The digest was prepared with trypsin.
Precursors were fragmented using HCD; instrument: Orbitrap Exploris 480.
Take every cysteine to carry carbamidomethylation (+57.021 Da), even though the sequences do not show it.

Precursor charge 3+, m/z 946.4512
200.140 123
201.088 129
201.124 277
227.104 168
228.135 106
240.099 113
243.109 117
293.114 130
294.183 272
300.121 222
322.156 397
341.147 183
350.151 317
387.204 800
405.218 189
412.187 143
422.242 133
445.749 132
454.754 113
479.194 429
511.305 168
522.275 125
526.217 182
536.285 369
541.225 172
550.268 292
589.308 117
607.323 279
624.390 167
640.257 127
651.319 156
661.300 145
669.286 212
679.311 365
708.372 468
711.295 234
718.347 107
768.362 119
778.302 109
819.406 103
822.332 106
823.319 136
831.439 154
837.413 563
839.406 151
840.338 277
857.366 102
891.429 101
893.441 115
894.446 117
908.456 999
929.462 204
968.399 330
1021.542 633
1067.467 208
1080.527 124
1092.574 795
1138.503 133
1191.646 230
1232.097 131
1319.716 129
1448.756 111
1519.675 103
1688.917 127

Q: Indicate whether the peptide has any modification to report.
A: No, there is none to report.

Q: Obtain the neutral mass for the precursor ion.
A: First m/z − 1.00728, then × 3: 2836.332 Da.

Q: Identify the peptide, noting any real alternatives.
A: SIWYEPSDPENAEQVALAETANQFK
How sure: 99%

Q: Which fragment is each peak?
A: 294.183 = y2 +FK, 422.242 = y3 +Q, 536.285 = y4 +N, 607.323 = y5 +A, 708.372 = y6 +T, 837.413 = y7 +E, 908.456 = y8 +A, 1021.542 = y9 +L, 1092.574 = y10 +A, 1191.646 = y11 +V, 1448.756 = y13 +EQ, 201.124 = b2 +SI, 387.204 = b3 +W, 550.268 = b4 +Y, 679.311 = b5 +E, 405.218 = y3-NH3, 819.406 = y7-H2O, 891.429 = y8-NH3, 661.300 = b5-H2O, 522.275 = a4, 651.319 = a5, 200.140 = int. QV-CO, 201.088 = int. AE, 227.104 = int. EP, 228.135 = int. QV, 243.109 = int. NQ, 293.114 = int. YE, 300.121 = int. PSD, 322.156 = int. WY-CO, 341.147 = int. PEN, 350.151 = int. WY, 412.187 = int. PENA, 479.194 = int. WYE, 526.217 = int. PSDPE, 541.225 = int. PENAE, 640.257 = int. PSDPEN, 669.286 = int. PENAEQ

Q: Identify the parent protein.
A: beta-glucosidase (692627, Q86D78), residues 246 to 270.

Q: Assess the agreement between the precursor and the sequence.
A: The calculated value is m/z 946.4470, and the resulting error is +4.4 ppm.

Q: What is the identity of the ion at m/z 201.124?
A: m/z 201.124: b2, the first 2 residues (SI), charge 1+.